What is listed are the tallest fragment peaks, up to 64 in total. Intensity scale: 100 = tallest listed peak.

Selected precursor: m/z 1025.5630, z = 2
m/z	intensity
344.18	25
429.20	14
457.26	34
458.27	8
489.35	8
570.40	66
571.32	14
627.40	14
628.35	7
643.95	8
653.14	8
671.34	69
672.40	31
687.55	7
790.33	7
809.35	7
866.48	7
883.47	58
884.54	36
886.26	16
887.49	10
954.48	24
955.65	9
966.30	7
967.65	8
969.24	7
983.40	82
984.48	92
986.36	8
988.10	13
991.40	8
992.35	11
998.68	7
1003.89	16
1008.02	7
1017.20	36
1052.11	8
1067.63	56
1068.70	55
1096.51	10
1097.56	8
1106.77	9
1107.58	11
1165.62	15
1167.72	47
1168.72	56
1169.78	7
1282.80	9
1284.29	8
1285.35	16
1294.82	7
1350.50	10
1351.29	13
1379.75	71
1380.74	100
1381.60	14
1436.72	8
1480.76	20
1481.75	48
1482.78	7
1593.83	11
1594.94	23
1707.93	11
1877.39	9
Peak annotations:
983.40  y(9)
1379.75  y(13)
671.34  b(4)
570.40  b(3)
883.47  b(6)
1067.63  b(8)
1167.72  y(11)
884.54  b(6) isotope
457.26  b(2)
672.40  b(4) isotope
344.18  b(1)
954.48  b(7)
1480.76  y(14)
886.26  y(8)
571.32  b(3) isotope
429.20  a(2)
1593.83  y(15)
1096.51  y(10)
1282.80  y(12)
955.65  b(7) isotope
458.27  b(2) isotope
1097.56  y(10) isotope
866.48  b(6)-NH3
966.30  y(9)-NH3
Suggested sequence: [+229.1629]-NLLTPDALPPPTFGPDR
Confidence: 0.99
Formula: C91[13C]4H149N22[15N]O27
Precursor mass error: +0.8 ppm
Explained intensity: 50%
Bonds covered: 9 of 16
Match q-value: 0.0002
Source protein: WASH complex subunit 4 (PAPYR_618, A0ABQ8UUT7)
Location: 699-715
Protein's organism: Paratrimastix pyriformis
Measured neutral mass: 2049.111 Da
Residues the ladder does not order: P10-R17

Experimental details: Material from Paratrimastix pyriformis was analysed. Sample details: material: cells; tmt channels: differential centrifugation subcellular fractions (LOPIT). Cleaved with trypsin. MS/MS on Orbitrap Fusion, fragmentation by CID. Fragments were measured at unit resolution, so match them within 0.5 m/z.